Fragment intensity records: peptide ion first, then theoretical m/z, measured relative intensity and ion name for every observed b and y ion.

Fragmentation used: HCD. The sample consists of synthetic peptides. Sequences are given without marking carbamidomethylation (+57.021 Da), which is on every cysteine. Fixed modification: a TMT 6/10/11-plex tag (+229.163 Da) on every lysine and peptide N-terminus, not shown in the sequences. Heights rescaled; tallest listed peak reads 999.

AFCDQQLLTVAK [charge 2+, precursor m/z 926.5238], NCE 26
mass=301.207, height=420 (b1)
mass=376.276, height=649 (y1)
mass=447.313, height=859 (y2)
mass=448.276, height=180 (b2)
mass=546.381, height=320 (y3)
mass=608.306, height=130 (b3)
mass=647.429, height=579 (y4)
mass=723.333, height=999 (b4)
mass=760.513, height=370 (y5)
mass=776.424, height=20 (y11²⁺)
mass=851.392, height=170 (b5)
mass=873.597, height=240 (y6)
mass=979.451, height=300 (b6)
mass=1001.656, height=160 (y7)
mass=1092.535, height=320 (b7)
mass=1129.714, height=539 (y8)
mass=1205.619, height=310 (b8)
mass=1244.741, height=90 (y9)
mass=1306.666, height=170 (b9)
mass=1404.772, height=110 (y10)
mass=1405.735, height=220 (b10)
mass=1476.772, height=180 (b11)
mass=1551.840, height=140 (y11)

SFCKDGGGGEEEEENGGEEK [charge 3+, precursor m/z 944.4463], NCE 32
mass=317.202, height=80 (b1)
mass=376.276, height=200 (y1)
mass=464.271, height=30 (b2)
mass=491.283, height=60 (b4²⁺)
mass=505.318, height=150 (y2)
mass=548.797, height=999 (b5²⁺)
mass=577.307, height=40 (b6²⁺)
mass=605.818, height=40 (b7²⁺)
mass=624.301, height=20 (b3)
mass=662.840, height=50 (b9²⁺)
mass=691.382, height=90 (y4)
mass=727.361, height=210 (b10²⁺)
mass=748.404, height=270 (y5)
mass=791.882, height=190 (b11²⁺)
mass=856.404, height=310 (b12²⁺)
mass=862.447, height=200 (y6)
mass=920.925, height=300 (b13²⁺)
mass=985.446, height=230 (b14²⁺)
mass=991.489, height=120 (y7)
mass=1042.468, height=160 (b15²⁺)
mass=1070.978, height=80 (b16²⁺)
mass=1096.586, height=70 (b5)
mass=1099.489, height=40 (b17²⁺)
mass=1104.519, height=20 (y17²⁺)
mass=1120.532, height=70 (y8)
mass=1164.010, height=60 (b18²⁺)
mass=1184.534, height=20 (y18²⁺)
mass=1228.532, height=30 (b19²⁺)
mass=1249.575, height=60 (y9)
mass=1258.068, height=30 (y19²⁺)
mass=1378.617, height=30 (y10)
mass=1453.715, height=20 (b10)
mass=1735.746, height=20 (y15)

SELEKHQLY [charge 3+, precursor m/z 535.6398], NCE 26
mass=182.081, height=91 (y1)
mass=295.165, height=73 (y2)
mass=423.224, height=36 (y3)
mass=446.245, height=36 (b2)
mass=459.274, height=55 (y5²⁺)
mass=523.318, height=382 (b5²⁺)
mass=559.329, height=36 (b3)
mass=560.283, height=55 (y4)
mass=591.848, height=999 (b6²⁺)
mass=655.877, height=327 (b7²⁺)
mass=688.371, height=109 (b4)
mass=712.419, height=18 (b8²⁺)

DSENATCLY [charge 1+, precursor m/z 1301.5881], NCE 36
mass=345.197, height=420 (b1)
mass=432.229, height=230 (b2)
mass=561.272, height=480 (b3)
mass=675.315, height=999 (b4)
mass=746.352, height=519 (b5)
mass=847.399, height=270 (b6)
mass=1007.430, height=190 (b7)
mass=1120.514, height=30 (b8)

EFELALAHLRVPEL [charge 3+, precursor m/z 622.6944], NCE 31
mass=132.102, height=100 (y1)
mass=358.197, height=300 (y3)
mass=432.259, height=599 (y7²⁺)
mass=457.266, height=40 (y4)
mass=467.777, height=280 (y8²⁺)
mass=506.281, height=40 (b2)
mass=524.319, height=130 (y9²⁺)
mass=559.838, height=50 (y10²⁺)
mass=570.816, height=220 (b8²⁺)
mass=616.380, height=50 (y11²⁺)
mass=627.358, height=50 (b9²⁺)
mass=635.324, height=440 (b3)
mass=705.409, height=380 (b10²⁺)
mass=726.451, height=500 (y6)
mass=748.408, height=470 (b4)
mass=754.943, height=430 (b11²⁺)
mass=819.445, height=999 (b5)
mass=863.510, height=699 (y7)
mass=867.991, height=230 (b13²⁺)
mass=932.529, height=300 (b6)
mass=934.547, height=519 (y8)
mass=1003.566, height=420 (b7)
mass=1047.631, height=130 (y9)
mass=1118.668, height=50 (y10)

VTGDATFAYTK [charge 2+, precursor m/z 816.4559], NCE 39
mass=329.239, height=729 (b1)
mass=376.276, height=619 (y1)
mass=430.286, height=260 (b2)
mass=477.323, height=549 (y2)
mass=487.308, height=110 (b3)
mass=602.335, height=999 (b4)
mass=640.387, height=420 (y3)
mass=673.372, height=280 (b5)
mass=711.424, height=280 (y4)
mass=774.419, height=350 (b6)
mass=858.492, height=150 (y5)
mass=921.488, height=230 (b7)
mass=959.540, height=80 (y6)
mass=992.525, height=250 (b8)
mass=1030.577, height=140 (y7)
mass=1145.604, height=20 (y8)
mass=1155.588, height=70 (b9)
mass=1202.625, height=50 (y9)
mass=1256.636, height=20 (b10)
mass=1303.673, height=70 (y10)

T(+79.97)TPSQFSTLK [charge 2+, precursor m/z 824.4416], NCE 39
mass=376.276, height=999 (y1)
mass=411.184, height=320 (b1)
mass=489.360, height=410 (y2)
mass=512.232, height=50 (b2)
mass=590.407, height=280 (y3)
mass=677.440, height=490 (y4)
mass=824.508, height=719 (y5)
mass=952.567, height=70 (y6)
mass=1039.599, height=130 (y7)
mass=1136.651, height=529 (y8)
mass=1237.699, height=130 (y9)

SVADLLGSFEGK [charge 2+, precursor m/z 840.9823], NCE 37
mass=317.202, height=310 (b1)
mass=376.276, height=120 (y1)
mass=416.271, height=260 (b2)
mass=433.297, height=420 (y2)
mass=487.308, height=170 (b3)
mass=562.340, height=150 (y3)
mass=602.335, height=999 (b4)
mass=709.408, height=120 (y4)
mass=715.419, height=390 (b5)
mass=796.440, height=130 (y5)
mass=828.503, height=230 (b6)
mass=853.462, height=430 (y6)
mass=885.524, height=100 (b7)
mass=966.546, height=200 (y7)
mass=972.556, height=80 (b8)
mass=1079.630, height=230 (y8)
mass=1119.625, height=30 (b9)
mass=1194.657, height=90 (y9)
mass=1248.667, height=70 (b10)
mass=1265.694, height=100 (y10)
mass=1305.689, height=20 (b11)
mass=1364.762, height=40 (y11)

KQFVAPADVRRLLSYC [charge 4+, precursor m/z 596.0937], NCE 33
mass=179.048, height=50 (y1)
mass=294.218, height=10 (b1²⁺)
mass=342.112, height=20 (y2)
mass=358.247, height=10 (b2²⁺)
mass=431.781, height=30 (b3²⁺)
mass=481.315, height=60 (b4²⁺)
mass=516.834, height=90 (b5²⁺)
mass=533.795, height=999 (y8²⁺)
mass=600.879, height=20 (b7²⁺)
mass=658.392, height=709 (b8²⁺)

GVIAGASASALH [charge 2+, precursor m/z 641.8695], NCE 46
mass=156.077, height=999 (y1)
mass=269.161, height=40 (y2)
mass=287.192, height=50 (b1)
mass=386.260, height=170 (b2)
mass=499.344, height=130 (b3)
mass=570.381, height=90 (b4)
mass=627.403, height=130 (b5)
mass=698.440, height=80 (b6)
mass=785.472, height=70 (b7)
mass=856.509, height=30 (b8)
mass=943.541, height=30 (b9)

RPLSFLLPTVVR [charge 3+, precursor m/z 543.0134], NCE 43
mass=175.119, height=509 (y1)
mass=193.639, height=40 (b1²⁺)
mass=242.166, height=10 (b2²⁺)
mass=274.187, height=60 (y2)
mass=286.182, height=180 (y5²⁺)
mass=298.708, height=20 (b3²⁺)
mass=342.224, height=160 (b4²⁺)
mass=342.724, height=50 (y6²⁺)
mass=373.256, height=110 (y3)
mass=386.271, height=100 (b1)
mass=415.758, height=390 (b5²⁺)
mass=472.300, height=500 (b6²⁺)
mass=472.800, height=200 (y8²⁺)
mass=474.303, height=260 (y4)
mass=528.842, height=430 (b7²⁺)
mass=571.356, height=999 (y5)
mass=577.368, height=60 (b8²⁺)
mass=596.408, height=10 (b3)
mass=627.892, height=120 (b9²⁺)
mass=677.426, height=10 (b10²⁺)
mass=683.440, height=50 (b4)
mass=684.440, height=210 (y6)
mass=726.961, height=10 (b11²⁺)
mass=797.524, height=80 (y7)
mass=830.509, height=160 (b5)
mass=943.593, height=130 (b6)
mass=944.593, height=80 (y8)
mass=1031.625, height=30 (y9)
mass=1056.677, height=60 (b7)
mass=1241.762, height=30 (y11)

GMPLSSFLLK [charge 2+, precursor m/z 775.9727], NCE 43
mass=287.192, height=999 (b1)
mass=376.276, height=849 (y1)
mass=418.232, height=669 (b2)
mass=489.360, height=360 (y2)
mass=515.285, height=90 (b3)
mass=602.444, height=160 (y3)
mass=628.369, height=200 (b4)
mass=715.401, height=180 (b5)
mass=749.512, height=90 (y4)
mass=802.433, height=220 (b6)
mass=923.576, height=110 (y6)
mass=949.501, height=210 (b7)
mass=1062.586, height=140 (b8)
mass=1133.713, height=140 (y8)

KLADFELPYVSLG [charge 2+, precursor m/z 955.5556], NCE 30
mass=189.123, height=30 (y2)
mass=276.155, height=20 (y3)
mass=375.224, height=20 (y4)
mass=581.847, height=330 (b6²⁺)
mass=587.428, height=30 (b1)
mass=635.340, height=140 (y6)
mass=638.389, height=999 (b7²⁺)
mass=686.916, height=380 (b8²⁺)
mass=700.512, height=10 (b2)
mass=748.424, height=20 (y7)
mass=768.447, height=849 (b9²⁺)
mass=771.549, height=20 (b3)
mass=817.982, height=430 (b10²⁺)
mass=861.498, height=270 (b11²⁺)
mass=886.576, height=110 (b4)
mass=918.040, height=20 (b12²⁺)
mass=1033.645, height=30 (b5)
mass=1162.687, height=270 (b6)
mass=1275.771, height=639 (b7)
mass=1535.887, height=60 (b9)
mass=1634.956, height=30 (b10)